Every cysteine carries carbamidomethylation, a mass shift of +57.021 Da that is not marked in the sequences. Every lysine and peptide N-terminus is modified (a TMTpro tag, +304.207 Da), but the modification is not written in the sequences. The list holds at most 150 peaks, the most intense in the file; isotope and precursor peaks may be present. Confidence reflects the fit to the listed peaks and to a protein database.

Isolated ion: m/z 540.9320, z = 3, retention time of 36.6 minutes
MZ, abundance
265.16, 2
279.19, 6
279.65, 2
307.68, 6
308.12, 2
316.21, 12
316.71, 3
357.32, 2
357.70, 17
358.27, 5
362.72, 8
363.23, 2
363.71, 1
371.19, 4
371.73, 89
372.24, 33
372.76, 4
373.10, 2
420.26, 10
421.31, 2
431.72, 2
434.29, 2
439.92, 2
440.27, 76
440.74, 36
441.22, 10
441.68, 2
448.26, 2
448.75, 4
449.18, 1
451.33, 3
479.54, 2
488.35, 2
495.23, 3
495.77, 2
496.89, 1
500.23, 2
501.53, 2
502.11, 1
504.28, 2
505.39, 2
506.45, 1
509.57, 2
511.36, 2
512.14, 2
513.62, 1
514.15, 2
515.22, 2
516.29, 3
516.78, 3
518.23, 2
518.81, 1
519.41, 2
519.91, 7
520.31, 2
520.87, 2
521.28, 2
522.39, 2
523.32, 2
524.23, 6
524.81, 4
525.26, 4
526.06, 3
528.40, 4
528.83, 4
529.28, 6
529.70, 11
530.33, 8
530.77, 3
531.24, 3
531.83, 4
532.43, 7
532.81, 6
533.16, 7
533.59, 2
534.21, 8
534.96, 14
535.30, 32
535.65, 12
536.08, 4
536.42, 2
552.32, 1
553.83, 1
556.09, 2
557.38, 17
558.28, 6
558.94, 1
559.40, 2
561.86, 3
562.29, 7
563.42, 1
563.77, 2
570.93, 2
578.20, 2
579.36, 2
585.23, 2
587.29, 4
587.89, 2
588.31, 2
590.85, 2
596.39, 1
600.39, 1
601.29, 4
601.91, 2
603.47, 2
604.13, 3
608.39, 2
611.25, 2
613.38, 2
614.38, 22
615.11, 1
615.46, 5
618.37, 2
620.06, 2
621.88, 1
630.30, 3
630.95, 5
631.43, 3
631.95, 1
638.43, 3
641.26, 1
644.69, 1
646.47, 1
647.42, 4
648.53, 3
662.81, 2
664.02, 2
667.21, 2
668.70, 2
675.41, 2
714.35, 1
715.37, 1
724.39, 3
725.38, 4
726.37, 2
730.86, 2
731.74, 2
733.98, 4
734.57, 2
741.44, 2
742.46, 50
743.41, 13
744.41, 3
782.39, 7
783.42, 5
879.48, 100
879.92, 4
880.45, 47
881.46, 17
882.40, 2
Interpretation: DHGQPGYNSWR 99%
PTMs: only the fixed ones | Chemical formula: C65[13C]7H102N20[15N]2O21 | Theoretical neutral mass: 1619.7765 Da | Error: -1.5 ppm | Intensity explained: 44% | Cleavages seen: 6 of 10 | Observed mass: 1619.774 Da
Assignments:
879.48  y7
371.73  b4^2
440.27  y7^2
742.46  b4
535.30  precursor-18^3
614.38  b3
557.38  b2
743.41  b4 M+1
420.26  b1 or b5^2
562.29  y4
782.39  y6
558.28  b2 M+1
448.26  y3
563.42  y4 M+1

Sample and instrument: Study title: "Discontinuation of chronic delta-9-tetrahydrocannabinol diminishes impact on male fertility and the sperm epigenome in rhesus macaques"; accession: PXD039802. Sampled organism(s): Macaca mulatta. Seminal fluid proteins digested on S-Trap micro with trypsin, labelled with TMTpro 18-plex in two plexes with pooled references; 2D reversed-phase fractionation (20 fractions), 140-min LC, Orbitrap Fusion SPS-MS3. enzyme=trypsin. The peptides were measured on Orbitrap Fusion. Fragment m/z values are accurate only to about 0.5.